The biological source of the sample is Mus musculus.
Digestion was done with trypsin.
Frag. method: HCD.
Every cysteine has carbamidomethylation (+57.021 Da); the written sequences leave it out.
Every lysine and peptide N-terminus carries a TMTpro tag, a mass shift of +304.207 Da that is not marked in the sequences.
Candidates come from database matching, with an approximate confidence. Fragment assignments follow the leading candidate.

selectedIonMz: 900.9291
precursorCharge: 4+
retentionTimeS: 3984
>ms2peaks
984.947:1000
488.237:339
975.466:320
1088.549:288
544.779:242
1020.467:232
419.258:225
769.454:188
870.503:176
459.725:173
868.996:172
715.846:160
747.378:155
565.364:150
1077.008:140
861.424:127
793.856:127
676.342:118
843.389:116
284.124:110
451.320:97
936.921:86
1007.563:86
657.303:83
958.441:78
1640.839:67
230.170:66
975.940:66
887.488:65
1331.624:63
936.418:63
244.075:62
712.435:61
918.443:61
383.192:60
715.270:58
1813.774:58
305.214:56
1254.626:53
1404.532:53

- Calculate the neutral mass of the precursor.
  3599.687 Da, from (m/z − 1.00728) × 4.

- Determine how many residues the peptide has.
  The peptide is 29 residues long.

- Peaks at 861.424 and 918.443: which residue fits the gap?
  The interval measures 57.019 and matches glycine (G), residue mass 57.021.

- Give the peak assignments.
  451.32 y1+ +K, 565.36 y3+ +GG, 712.44 y4+ +F, 769.45 y5+ +G, 870.50 y6+ +T, 1007.56 y7+ +H, 1254.63 y9+ +CS, 793.86 y12++ +GCD, 843.39 y13++ +V, 936.42 y15++ +GE, 984.95 y16++ +P, 1020.47 y17++ +A, 1077.01 y18++ +L, 419.26 b1+ +N, 676.34 b3+ +PC, 747.38 b4+ +A, 861.42 b5+ +N, 918.44 b6+ +G, 975.47 b7+ +G, 1088.55 b8+ +L, 975.94 y16-H2O++, 958.44 b7-NH3+, 1331.62 b10-H2O+, 284.12 int. PGE, 383.19 int. PGEV, 305.21 cleaved tag, 936.92 y15++ 13C

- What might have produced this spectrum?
  NPCANGGLCTVLAPGEVGCDCSHTGFGGK (confidence 99%)

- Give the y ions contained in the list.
  y1, y3, y4, y5, y6, y7, y9, y12, y13, y15, y16, y17 and y18.

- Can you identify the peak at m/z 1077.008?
  The annotation at m/z 1077.008 is y18++, which stands for the last 18 residues (LAPGEVGCDCSHTGFGGK), charge 2+.

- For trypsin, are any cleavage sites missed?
  Count: 0.